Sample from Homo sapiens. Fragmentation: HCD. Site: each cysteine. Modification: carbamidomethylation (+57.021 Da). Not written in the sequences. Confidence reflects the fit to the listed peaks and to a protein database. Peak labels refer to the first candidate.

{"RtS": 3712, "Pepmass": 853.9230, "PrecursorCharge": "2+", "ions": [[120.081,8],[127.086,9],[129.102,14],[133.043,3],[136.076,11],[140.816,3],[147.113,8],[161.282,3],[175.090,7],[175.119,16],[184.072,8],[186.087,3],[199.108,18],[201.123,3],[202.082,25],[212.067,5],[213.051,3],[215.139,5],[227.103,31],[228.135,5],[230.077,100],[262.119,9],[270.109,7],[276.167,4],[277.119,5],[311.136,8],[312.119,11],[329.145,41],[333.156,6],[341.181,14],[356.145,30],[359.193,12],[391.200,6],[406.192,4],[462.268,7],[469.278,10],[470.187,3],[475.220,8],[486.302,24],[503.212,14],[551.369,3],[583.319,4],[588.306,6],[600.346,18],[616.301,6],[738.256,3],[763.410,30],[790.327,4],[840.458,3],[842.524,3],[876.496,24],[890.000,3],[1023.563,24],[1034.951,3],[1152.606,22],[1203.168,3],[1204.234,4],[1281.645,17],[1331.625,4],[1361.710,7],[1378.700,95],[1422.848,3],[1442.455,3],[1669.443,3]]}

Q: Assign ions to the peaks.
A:
m/z 175.119: y1
m/z 276.167: y2
m/z 486.302: y4
m/z 600.346: y5
m/z 763.410: y6
m/z 876.496: y7
m/z 1023.563: y8
m/z 1152.606: y9
m/z 1281.645: y10
m/z 1378.700: y11
m/z 230.077: b2
m/z 329.145: b3
m/z 469.278: y4-NH3
m/z 583.319: y5-NH3
m/z 212.067: b2-H2O
m/z 213.051: b2-NH3
m/z 311.136: b3-H2O
m/z 312.119: b3-NH3
m/z 202.082: a2
m/z 199.108: PE-CO internal
m/z 215.139: LT internal
m/z 227.103: PE internal
m/z 277.119: EF internal
m/z 356.145: PEE internal
m/z 391.200: LYN internal
m/z 503.212: PEEF internal
m/z 616.301: PEEFL internal
m/z 120.081: imm F
m/z 136.076: imm Y

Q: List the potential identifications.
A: NDVPEEFLYNPLTR
Estimated confidence: almost certain

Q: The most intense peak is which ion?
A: Peak at m/z 230.077, assigned b2: the first 2 residues (ND), charge 1+.

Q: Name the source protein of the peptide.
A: Protein transport protein Sec24A (SEC24A, O95486), residues 459 to 472.

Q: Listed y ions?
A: y1, y2, y4, y5, y6, y7, y8, y9, y10 and y11.